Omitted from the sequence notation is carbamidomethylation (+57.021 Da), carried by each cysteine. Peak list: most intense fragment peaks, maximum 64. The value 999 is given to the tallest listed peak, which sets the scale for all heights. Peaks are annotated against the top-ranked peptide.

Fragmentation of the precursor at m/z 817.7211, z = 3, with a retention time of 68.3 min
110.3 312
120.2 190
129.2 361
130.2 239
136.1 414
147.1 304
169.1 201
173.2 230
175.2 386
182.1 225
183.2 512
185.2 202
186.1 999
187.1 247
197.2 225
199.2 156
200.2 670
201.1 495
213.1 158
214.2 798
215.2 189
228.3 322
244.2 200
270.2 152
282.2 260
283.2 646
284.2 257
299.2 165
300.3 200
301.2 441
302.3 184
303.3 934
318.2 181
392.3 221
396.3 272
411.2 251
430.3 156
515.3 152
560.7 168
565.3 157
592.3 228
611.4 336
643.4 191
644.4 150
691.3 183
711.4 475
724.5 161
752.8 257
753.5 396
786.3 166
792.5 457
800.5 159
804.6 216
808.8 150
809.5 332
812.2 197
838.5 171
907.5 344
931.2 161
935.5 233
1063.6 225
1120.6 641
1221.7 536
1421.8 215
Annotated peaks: [(147.1, "y1+ +K"), (392.3, "y4+ +GST"), (592.3, "y6+ +AE"), (691.3, "y7+ +V"), (804.6, "y8+ +L"), (935.5, "y9+ +M"), (724.5, "y13++"), (752.8, "y14++ +G"), (809.5, "y15++ +I"), (931.2, "y18++ +ADG"), (228.3, "b2+ +QV"), (299.2, "b3+ +A"), (129.2, "y1-H2O+"), (318.2, "y3-NH3+"), (800.5, "y15-H2O++"), (282.2, "b3-NH3+"), (411.2, "b4-NH3+"), (200.2, "a2+"), (110.3, "immonium H"), (136.1, "immonium Y")]
Hits:
- QVAEYADGIGPDYHMLVAEGSTK: confident, 99%
Modifications: none
Molecular formula: C107H163N27O37S
Explained intensity: 28%
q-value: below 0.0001
Neutral mass: 2450.141 Da
Order taken from the database: Q1-V2, E4-Y5, A6-G8, P11-H14, A18-E19, G20-T22

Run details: The sample is from Salmonella phage SPN3US. Recorded for this sample: material: cells; medium: M9CA medium with glucose. The sample was digested using trypsin. What were the spectra measured on? Orbitrap Fusion Lumos. Fragment m/z values are accurate only to about 0.5.